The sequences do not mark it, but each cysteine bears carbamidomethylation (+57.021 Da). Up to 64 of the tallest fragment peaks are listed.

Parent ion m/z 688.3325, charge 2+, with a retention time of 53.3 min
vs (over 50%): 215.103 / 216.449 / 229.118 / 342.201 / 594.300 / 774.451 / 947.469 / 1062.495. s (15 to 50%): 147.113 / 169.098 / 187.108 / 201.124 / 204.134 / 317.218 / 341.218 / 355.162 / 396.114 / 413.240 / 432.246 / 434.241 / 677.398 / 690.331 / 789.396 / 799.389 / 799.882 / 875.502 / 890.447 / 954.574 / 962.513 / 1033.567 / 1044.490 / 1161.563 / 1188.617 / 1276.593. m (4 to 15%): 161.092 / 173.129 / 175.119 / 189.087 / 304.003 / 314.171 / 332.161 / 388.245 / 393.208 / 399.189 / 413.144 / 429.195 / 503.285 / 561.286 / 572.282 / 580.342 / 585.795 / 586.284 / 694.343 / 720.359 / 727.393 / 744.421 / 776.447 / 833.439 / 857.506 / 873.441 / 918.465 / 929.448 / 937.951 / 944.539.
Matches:
  VDVDGTVEEDLGK - 0.99
Elemental formula: C57H94N14O25
Calculated monoisotopic mass: 1374.6515 Da
Explained intensity: 37%
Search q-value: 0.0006
From protein: Endoplasmin (HSP90B1, Q95M18)
Position in protein: 25-37
Taxon: Bos taurus
Precursor neutral mass: 1374.650 Da
Fragment ions:
y1 +K: 147.113
y2 +G: 204.134
y3 +L: 317.218
y4 +D: 432.246
y5 +E: 561.286
y6 +E: 690.331
y7 +V: 789.396
y8 +T: 890.447
y9 +G: 947.469
y10 +D: 1062.495
y11 +V: 1161.563
y12 +D: 1276.593
b2 +VD: 215.103
b3 +V: 314.171
b4 +D: 429.195
y10-18: 1044.490
y11-18^2+: 572.282
a2: 187.108

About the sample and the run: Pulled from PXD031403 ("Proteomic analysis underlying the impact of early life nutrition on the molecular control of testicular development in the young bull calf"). The sample was obtained from Bos taurus. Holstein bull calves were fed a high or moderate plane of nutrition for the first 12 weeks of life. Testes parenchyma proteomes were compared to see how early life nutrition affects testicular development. Experimental condition: material: testes parenchyma. Digestion was done with trypsin. Fragment spectra were generated by HCD and measured on Q Exactive.